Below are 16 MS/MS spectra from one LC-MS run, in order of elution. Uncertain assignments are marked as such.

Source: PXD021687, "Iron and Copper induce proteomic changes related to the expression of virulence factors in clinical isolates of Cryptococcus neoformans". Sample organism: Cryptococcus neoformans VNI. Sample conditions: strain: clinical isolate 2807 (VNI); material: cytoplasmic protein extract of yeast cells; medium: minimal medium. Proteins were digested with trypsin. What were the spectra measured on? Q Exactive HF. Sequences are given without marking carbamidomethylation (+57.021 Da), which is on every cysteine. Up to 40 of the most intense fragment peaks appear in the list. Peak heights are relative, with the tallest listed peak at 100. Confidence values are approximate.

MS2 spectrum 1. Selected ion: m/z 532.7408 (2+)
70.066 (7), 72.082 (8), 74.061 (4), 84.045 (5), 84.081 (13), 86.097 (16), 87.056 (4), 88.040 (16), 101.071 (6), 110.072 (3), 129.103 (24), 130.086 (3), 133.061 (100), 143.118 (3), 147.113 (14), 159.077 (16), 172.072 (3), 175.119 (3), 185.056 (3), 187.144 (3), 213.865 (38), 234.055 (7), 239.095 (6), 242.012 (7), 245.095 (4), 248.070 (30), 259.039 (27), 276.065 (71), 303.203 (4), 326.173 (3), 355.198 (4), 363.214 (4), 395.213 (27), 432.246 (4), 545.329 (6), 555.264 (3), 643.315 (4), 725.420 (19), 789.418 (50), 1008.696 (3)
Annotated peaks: 147.113 [y1]; 303.203 [y3]; 432.246 [y4]; 545.329 [y5]; 789.418 [y7]; 395.213 [y7(2+)]; 276.065 [b2]; 129.103 [y1-18]; 130.086 [y1-17]; 725.420 [y7-64]; 363.214 [y7-64(2+)]; 88.040 [a1]; 248.070 [a2]; 245.095 [internal PM[+15.9949]]; 643.315 [internal PM[+15.9949]LEGV]; 70.066 [imm(P)]; 72.082 [imm(V)]; 84.045 [imm(E-18)]; 84.081 [imm(K-17)]; 86.097 [imm(L/I)]
Likeliest peptide: DCPM[+15.9949]LEGVK 0.99
Mods: oxidation on M4
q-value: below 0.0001
Observed mass: 1063.467 Da
Residues the ladder does not order: D1-C2, P3-M4, G7-V8

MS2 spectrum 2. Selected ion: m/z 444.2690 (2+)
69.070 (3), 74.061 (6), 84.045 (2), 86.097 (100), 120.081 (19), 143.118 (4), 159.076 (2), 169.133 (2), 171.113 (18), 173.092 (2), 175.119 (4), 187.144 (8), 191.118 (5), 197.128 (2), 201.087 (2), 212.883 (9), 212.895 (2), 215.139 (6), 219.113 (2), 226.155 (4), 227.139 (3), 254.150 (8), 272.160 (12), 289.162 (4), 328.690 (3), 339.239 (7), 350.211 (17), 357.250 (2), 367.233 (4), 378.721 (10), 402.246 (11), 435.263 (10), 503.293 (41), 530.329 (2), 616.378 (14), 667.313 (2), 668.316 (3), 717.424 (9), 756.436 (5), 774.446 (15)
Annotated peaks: 175.119 [y1]; 289.162 [y2]; 402.246 [y3]; 503.293 [y4]; 616.378 [y5]; 717.424 [y6]; 774.446 [y7]; 171.113 [b2]; 272.160 [b3]; 350.211 [y6-18(2+)]; 756.436 [y7-18]; 378.721 [y7-18(2+)]; 254.150 [b3-18]; 367.233 [b4-18]; 143.118 [a2]; 435.263 [precursor-18(2+)]; 159.076 [internal GT]; 187.144 [internal TL-28]; 197.128 [internal TL-18]; 215.139 [internal TL]; 74.061 [imm(T)]; 86.097 [imm(L/I)]
Likeliest peptide: IGTLTLNR 0.99
Mods: none
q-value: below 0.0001
Observed mass: 886.523 Da
Residues the ladder does not order: none

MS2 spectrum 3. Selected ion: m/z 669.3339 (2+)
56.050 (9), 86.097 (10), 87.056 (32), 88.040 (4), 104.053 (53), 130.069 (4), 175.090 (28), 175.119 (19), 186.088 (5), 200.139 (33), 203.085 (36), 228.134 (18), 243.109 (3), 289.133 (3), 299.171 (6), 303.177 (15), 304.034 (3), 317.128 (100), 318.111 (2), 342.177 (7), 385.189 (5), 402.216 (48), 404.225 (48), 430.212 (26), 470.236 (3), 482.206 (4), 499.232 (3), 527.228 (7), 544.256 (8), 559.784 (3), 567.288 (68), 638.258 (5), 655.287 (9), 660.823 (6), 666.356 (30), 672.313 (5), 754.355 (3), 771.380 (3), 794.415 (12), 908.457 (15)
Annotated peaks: 175.119 [y1]; 303.177 [y2]; 404.225 [y3]; 567.288 [y4]; 666.356 [y5]; 794.415 [y6]; 908.457 [y7]; 203.085 [b2]; 317.128 [b3]; 430.212 [b4]; 544.256 [b5]; 672.313 [b6]; 771.380 [b7]; 559.784 [y9-17(2+)]; 527.228 [b5-17]; 655.287 [b6-17]; 754.355 [b7-17]; 175.090 [a2]; 289.133 [a3]; 402.216 [a4]; 660.823 [precursor-17(2+)]; 186.088 [internal AN]; 200.139 [internal NI-28]; 228.134 [internal NI]; 243.109 [internal NQ]; 299.171 [internal ANI]; 342.177 [internal NIN]; 470.236 [internal NINQ]; 86.097 [imm(L/I)]; 87.056 [imm(N)]; 104.053 [imm(M)]
Likeliest peptide: MANINQVYTQR 0.99
Mods: none
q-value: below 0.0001
Observed mass: 1336.653 Da
Residues the ladder does not order: M1-A2

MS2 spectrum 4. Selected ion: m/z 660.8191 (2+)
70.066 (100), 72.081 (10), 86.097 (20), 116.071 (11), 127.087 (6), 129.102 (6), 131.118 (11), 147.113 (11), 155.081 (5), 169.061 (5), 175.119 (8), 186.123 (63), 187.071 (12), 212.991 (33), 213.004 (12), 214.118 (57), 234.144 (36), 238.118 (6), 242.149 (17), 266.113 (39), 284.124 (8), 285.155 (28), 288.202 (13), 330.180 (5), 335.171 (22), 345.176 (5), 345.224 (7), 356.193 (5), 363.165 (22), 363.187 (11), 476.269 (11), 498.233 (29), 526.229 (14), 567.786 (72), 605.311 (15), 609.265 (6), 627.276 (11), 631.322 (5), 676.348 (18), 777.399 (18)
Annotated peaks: 147.113 [y1]; 234.144 [y2]; 363.187 [y3]; 476.269 [y4]; 605.311 [y5]; 676.348 [y6]; 777.399 [y7]; 567.786 [y10(2+)]; 187.071 [b2]; 284.124 [b3]; 129.102 [y1-18]; 345.176 [y3-18]; 169.061 [b2-18]; 266.113 [b3-18]; 363.165 [b4-18]; 526.229 [b5-18]; 627.276 [b6-18]; 127.087 [internal GP-28]; 155.081 [internal GP]; 70.066 [imm(P)]; 86.097 [imm(L/I)]
Likeliest peptide: EGPPYTAELESK 0.99
Mods: none
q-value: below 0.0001
Observed mass: 1319.624 Da
Residues the ladder does not order: E1-G2, P4-Y5

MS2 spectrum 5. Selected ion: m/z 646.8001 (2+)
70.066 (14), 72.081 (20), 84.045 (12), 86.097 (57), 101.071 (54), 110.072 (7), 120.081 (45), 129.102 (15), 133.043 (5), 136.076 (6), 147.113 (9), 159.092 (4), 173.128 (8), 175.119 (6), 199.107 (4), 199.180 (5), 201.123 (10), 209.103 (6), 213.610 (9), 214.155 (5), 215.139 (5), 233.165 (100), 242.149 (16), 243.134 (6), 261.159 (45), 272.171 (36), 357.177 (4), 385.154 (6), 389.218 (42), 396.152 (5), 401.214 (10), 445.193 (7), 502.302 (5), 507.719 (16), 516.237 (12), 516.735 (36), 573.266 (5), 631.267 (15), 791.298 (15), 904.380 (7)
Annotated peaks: 175.119 [y1]; 272.171 [y2]; 401.214 [y3]; 516.237 [y4]; 631.267 [y5]; 791.298 [y6]; 396.152 [y6(2+)]; 904.380 [y7]; 573.266 [y9(2+)]; 261.159 [b2]; 389.218 [b3]; 502.302 [b4]; 507.719 [y8-18(2+)]; 233.165 [a2]; 214.155 [internal LQ-28]; 242.149 [internal LQ]; 70.066 [imm(P)]; 84.045 [imm(E-18)]; 86.097 [imm(L/I)]; 101.071 [imm(Q)]; 120.081 [imm(F)]; 133.043 [imm(C(cam))]
Likeliest peptide: FLQLCDDEPR 0.99
Mods: only the fixed ones
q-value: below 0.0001
Observed mass: 1291.586 Da
Residues the ladder does not order: none

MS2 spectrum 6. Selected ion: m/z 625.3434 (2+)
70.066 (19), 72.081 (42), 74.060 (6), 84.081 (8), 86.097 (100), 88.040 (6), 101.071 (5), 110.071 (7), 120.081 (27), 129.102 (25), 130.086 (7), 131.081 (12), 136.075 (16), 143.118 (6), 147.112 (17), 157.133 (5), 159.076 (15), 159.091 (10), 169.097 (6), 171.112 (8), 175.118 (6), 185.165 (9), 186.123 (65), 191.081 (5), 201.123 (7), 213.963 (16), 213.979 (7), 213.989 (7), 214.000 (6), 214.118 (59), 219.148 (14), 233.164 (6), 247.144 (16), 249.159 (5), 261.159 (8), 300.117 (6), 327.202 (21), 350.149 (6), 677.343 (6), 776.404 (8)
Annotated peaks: 147.112 [y1]; 677.343 [y6]; 214.118 [b2]; 327.202 [b3]; 129.102 [y1-18]; 130.086 [y1-17]; 186.123 [a2]; 201.123 [internal SL]; 219.148 [internal FV-28]; 233.164 [internal IF-28]; 247.144 [internal FV]; 261.159 [internal IF]; 72.081 [imm(V)]; 84.081 [imm(K-17)]; 86.097 [imm(L/I)]; 88.040 [imm(D)]; 101.071 [imm(Q)]; 120.081 [imm(F)]
Likeliest peptide: NVIFVDQSSLK 0.99
Mods: none
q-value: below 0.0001
Observed mass: 1248.672 Da
Residues the ladder does not order: N1-V2, F4-V5, D6-L10

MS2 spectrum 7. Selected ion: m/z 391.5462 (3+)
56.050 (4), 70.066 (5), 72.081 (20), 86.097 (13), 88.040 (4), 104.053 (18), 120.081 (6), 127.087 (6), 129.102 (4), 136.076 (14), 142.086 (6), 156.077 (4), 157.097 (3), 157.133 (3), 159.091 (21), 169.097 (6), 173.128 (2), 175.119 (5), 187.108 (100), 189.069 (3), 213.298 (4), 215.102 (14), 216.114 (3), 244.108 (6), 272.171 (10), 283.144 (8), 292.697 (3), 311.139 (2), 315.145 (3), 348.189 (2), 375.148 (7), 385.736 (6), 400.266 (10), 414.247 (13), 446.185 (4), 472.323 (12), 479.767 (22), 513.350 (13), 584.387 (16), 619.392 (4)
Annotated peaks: 175.119 [y1]; 272.171 [y2]; 400.266 [y3]; 513.350 [y4]; 584.387 [y5]; 292.697 [y5(2+)]; 385.736 [y6(2+)]; 414.247 [y7(2+)]; 479.767 [y8(2+)]; 215.102 [b2]; 88.040 [a1]; 187.108 [a2]; 189.069 [internal MG]; 216.114 [internal GW-28]; 244.108 [internal GW]; 315.145 [internal GWA]; 375.148 [internal MGW]; 446.185 [internal MGWA]; 70.066 [imm(P)]; 72.081 [imm(V)]; 86.097 [imm(L/I)]; 104.053 [imm(M)]; 159.091 [imm(W)]
Likeliest peptide: DVMGWALKPR 0.99
Mods: none
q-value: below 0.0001
Observed mass: 1171.617 Da
Residues the ladder does not order: D1-V2

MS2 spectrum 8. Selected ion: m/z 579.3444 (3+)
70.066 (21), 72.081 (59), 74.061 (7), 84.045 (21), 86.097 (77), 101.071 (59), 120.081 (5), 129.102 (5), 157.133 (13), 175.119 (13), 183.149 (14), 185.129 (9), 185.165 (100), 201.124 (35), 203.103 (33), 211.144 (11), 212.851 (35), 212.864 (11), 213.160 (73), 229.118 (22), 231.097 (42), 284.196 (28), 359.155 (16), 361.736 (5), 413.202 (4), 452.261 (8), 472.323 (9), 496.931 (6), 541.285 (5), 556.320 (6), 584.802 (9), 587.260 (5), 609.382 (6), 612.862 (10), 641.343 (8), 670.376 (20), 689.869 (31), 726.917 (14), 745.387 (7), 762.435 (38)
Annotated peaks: 175.119 [y1]; 556.320 [y10(2+)]; 612.862 [y11(2+)]; 670.376 [y12(2+)]; 726.917 [y13(2+)]; 762.435 [y14(2+)]; 213.160 [b2]; 284.196 [b3]; 185.165 [a2]; 157.133 [internal LA-28]; 185.129 [internal LA]; 201.124 [internal ID-28]; 229.118 [internal ID]; 70.066 [imm(P)]; 72.081 [imm(V)]; 84.045 [imm(Q-17)]; 86.097 [imm(L/I)]; 101.071 [imm(Q)]
Likeliest peptide: VLAIDLINRPASVQAR 0.90
Mods: none
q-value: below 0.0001
Observed mass: 1735.011 Da
Residues the ladder does not order: V1-L2, I7-A15

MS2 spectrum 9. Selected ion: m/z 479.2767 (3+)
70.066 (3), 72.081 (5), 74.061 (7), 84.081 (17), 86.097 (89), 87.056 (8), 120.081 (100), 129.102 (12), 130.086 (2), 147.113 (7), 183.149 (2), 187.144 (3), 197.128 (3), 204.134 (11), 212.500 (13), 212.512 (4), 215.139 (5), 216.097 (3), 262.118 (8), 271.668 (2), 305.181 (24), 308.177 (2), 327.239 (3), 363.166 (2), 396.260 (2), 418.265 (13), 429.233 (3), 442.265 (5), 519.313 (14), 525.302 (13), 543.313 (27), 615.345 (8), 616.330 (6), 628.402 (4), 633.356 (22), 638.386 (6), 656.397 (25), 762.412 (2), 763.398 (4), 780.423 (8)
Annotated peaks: 147.113 [y1]; 74.061 [y1(2+)]; 204.134 [y2]; 305.181 [y3]; 418.265 [y4]; 519.313 [y5]; 633.356 [y6]; 780.423 [y7]; 327.239 [b3]; 442.265 [b4]; 543.313 [b5]; 656.397 [b6]; 129.102 [y1-18]; 130.086 [y1-17]; 615.345 [y6-18]; 616.330 [y6-17]; 308.177 [y6-18(2+)]; 762.412 [y7-18]; 763.398 [y7-17]; 525.302 [b5-18]; 638.386 [b6-18]; 628.402 [a6]; 187.144 [internal TL-28]; 197.128 [internal TL-18]; 215.139 [internal TL]; 216.097 [internal NT]; 262.118 [internal FN]; 363.166 [internal FNT]; 429.233 [internal VDTL]; 72.081 [imm(V)]; 84.081 [imm(K-17)]; 86.097 [imm(L/I)]; 87.056 [imm(N)]; 120.081 [imm(F)]
Likeliest peptide: KVVDTLFNTITGK 0.99
Mods: none
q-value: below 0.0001
Observed mass: 1434.808 Da
Residues the ladder does not order: K1-V3

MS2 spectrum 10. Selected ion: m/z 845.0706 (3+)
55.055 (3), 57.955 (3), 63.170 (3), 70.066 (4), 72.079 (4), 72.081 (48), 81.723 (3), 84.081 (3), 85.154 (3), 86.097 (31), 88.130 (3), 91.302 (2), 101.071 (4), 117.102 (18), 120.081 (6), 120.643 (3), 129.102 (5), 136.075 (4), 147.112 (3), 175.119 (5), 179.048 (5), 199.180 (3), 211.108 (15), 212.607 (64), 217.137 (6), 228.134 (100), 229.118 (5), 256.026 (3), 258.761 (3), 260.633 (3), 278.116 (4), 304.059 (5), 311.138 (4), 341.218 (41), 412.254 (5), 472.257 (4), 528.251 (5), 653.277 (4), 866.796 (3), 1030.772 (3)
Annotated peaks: 175.119 [y1]; 528.251 [y4]; 228.134 [b2]; 341.218 [b3]; 472.257 [b4]; 211.108 [b2-17]; 229.118 [internal LD]; 72.081 [imm(V)]; 86.097 [imm(L/I)]; 101.071 [imm(Q)]; 136.075 [imm(Y)]
Likeliest peptide: VQIMAQAQNATSLEEYLDTHDR 0.60
Observed mass: 2532.190 Da

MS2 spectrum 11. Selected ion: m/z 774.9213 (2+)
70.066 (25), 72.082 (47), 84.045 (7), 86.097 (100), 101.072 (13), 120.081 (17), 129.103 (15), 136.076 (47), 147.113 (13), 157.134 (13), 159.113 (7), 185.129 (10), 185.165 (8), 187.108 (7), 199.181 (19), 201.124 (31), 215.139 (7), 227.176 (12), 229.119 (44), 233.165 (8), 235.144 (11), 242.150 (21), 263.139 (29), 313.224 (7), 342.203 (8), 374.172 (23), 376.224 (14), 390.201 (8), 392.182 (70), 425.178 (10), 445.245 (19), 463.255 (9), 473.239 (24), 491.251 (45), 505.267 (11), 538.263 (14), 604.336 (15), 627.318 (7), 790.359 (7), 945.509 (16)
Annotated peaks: 147.113 [y1]; 945.509 [y9]; 229.119 [b2]; 392.182 [b3]; 491.251 [b4]; 604.336 [b5]; 129.103 [y1-18]; 374.172 [b3-18]; 473.239 [b4-18]; 201.124 [a2]; 463.255 [a4]; 157.134 [internal LA-28]; 185.129 [internal LA]; 235.144 [internal VY-28]; 263.139 [internal VY]; 376.224 [internal YVL]; 627.318 [internal PMEGVL]; 70.066 [imm(P)]; 72.082 [imm(V)]; 84.045 [imm(E-18)]; 86.097 [imm(L/I)]; 136.076 [imm(Y)]
Likeliest peptide: EVYVLPMEGVLATK 0.90
Mods: none
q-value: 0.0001
Observed mass: 1547.828 Da
Residues the ladder does not order: E1-V2, P6-T13

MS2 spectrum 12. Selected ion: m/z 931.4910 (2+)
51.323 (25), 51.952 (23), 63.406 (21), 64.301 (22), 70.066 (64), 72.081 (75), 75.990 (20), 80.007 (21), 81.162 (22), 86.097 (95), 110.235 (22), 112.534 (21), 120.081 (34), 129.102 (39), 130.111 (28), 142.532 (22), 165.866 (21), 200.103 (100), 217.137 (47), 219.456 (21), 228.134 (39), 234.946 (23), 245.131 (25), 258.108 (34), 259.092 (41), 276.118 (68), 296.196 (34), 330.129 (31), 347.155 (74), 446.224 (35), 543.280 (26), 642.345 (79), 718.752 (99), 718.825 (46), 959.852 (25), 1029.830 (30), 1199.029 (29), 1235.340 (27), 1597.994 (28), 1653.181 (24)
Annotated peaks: 276.118 [y2]; 347.155 [y3]; 446.224 [y4]; 642.345 [y6]; 228.134 [b2]; 258.108 [y2-18]; 259.092 [y2-17]; 330.129 [y3-17]; 200.103 [internal AQ]; 296.196 [internal PVV]; 70.066 [imm(P)]; 72.081 [imm(V)]; 86.097 [imm(L/I)]; 120.081 [imm(F)]
Likeliest peptide: NLAGKDVVFEFPVVAQE 0.90
Mods: none
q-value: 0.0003
Observed mass: 1860.967 Da
Residues the ladder does not order: N1-L2, A3-F11, P12-V13, Q16-E17

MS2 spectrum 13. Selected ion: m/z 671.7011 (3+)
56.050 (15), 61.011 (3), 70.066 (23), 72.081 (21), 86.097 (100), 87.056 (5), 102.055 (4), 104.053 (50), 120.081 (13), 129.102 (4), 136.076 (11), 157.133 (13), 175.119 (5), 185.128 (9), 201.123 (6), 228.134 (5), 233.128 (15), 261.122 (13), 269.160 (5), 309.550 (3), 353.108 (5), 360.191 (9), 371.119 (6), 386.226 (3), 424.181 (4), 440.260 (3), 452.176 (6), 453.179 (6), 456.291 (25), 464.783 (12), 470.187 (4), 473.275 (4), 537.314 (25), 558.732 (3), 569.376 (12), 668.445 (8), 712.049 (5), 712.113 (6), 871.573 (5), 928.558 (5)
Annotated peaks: 175.119 [y1]; 456.291 [y4]; 569.376 [y5]; 668.445 [y6]; 928.558 [y8]; 464.783 [y8(2+)]; 185.128 [b2]; 157.133 [a2]; 228.134 [internal IN]; 233.128 [internal PY-28]; 261.122 [internal PY]; 360.191 [internal PYV]; 473.275 [internal PYVL]; 70.066 [imm(P)]; 72.081 [imm(V)]; 86.097 [imm(L/I)]; 87.056 [imm(N)]; 104.053 [imm(M)]; 136.076 [imm(Y)]
Likeliest peptide: AIINDDQALMPYVLPALR 0.90
Mods: none
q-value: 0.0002
Observed mass: 2012.081 Da
Residues the ladder does not order: A1-I2, I3-M10, P11-Y12, P15-L17

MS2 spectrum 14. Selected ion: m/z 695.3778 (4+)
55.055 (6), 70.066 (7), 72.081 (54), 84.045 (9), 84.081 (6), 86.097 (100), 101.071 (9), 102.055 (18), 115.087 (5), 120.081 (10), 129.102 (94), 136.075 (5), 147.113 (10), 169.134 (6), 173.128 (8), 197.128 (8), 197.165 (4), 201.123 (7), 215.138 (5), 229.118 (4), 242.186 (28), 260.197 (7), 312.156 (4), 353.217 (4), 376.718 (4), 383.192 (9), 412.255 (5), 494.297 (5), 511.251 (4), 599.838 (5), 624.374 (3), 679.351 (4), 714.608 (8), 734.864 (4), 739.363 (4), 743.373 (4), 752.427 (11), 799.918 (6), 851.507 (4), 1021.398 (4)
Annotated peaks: 147.113 [y1]; 260.197 [y2]; 494.297 [y4]; 679.351 [y11(2+)]; 743.373 [y12(2+)]; 799.918 [y13(2+)]; 242.186 [b2]; 624.374 [b6]; 752.427 [b7]; 376.718 [b7(2+)]; 851.507 [b8]; 129.102 [y1-18]; 734.864 [y12-17(2+)]; 169.134 [internal PV-28]; 173.128 [internal LS-28]; 197.128 [internal PV]; 201.123 [internal LS]; 229.118 [internal VE]; 383.192 [internal PVAD]; 511.251 [internal PVADQ]; 70.066 [imm(P)]; 72.081 [imm(V)]; 84.045 [imm(E-18)]; 84.081 [imm(K-17)]; 86.097 [imm(L/I)]; 101.071 [imm(Q)]; 102.055 [imm(E)]; 136.075 [imm(Y)]
Likeliest peptide: IKPVADQVELSIQCPQHELVAYLK 0.90
Mods: only the fixed ones
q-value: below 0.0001
Observed mass: 2777.482 Da
Residues the ladder does not order: I1-K2, P3-D6, E9-S11, C14-V20, A21-Y22

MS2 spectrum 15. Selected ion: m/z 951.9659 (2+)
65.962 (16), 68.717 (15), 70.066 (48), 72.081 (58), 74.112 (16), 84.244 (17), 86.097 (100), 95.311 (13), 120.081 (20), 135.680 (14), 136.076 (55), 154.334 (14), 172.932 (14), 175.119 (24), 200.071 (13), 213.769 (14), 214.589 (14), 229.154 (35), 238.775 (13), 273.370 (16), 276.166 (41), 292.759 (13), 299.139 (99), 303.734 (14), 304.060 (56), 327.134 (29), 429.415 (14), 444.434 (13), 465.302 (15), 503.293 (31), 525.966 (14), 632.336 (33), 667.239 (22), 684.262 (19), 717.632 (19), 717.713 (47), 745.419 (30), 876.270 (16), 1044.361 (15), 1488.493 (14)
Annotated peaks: 175.119 [y1]; 276.166 [y2]; 503.293 [y4]; 632.336 [y5]; 745.419 [y6]; 327.134 [b2]; 684.262 [b6]; 667.239 [b6-17]; 299.139 [a2]; 72.081 [imm(V)]; 86.097 [imm(L/I)]; 120.081 [imm(F)]; 136.076 [imm(Y)]
Likeliest peptide: YYGGNEFIDVIENLTR 0.90
Mods: none
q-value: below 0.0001
Observed mass: 1901.917 Da
Residues the ladder does not order: G3-E6, F7-V10, N13-L14

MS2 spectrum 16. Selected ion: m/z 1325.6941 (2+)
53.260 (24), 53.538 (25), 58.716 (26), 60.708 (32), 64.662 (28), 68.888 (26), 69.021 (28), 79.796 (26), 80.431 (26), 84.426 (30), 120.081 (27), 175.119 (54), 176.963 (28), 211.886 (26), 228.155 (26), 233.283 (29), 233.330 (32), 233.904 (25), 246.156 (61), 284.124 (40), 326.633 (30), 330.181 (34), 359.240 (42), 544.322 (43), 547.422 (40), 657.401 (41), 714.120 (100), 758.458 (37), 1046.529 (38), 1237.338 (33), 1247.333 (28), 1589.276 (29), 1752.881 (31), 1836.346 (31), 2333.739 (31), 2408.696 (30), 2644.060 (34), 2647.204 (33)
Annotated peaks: 175.119 [y1]; 246.156 [y2]; 359.240 [y3]; 544.322 [y5]; 657.401 [y6]; 758.458 [y7]; 330.181 [b3-18]; 284.124 [internal PAD]; 120.081 [imm(F)]
Likeliest peptide: VTFPADGNTVTDSVDIFLTLNALAR 0.90
Mods: none
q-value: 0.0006
Observed mass: 2649.374 Da
Residues the ladder does not order: V1-L18, N21-A22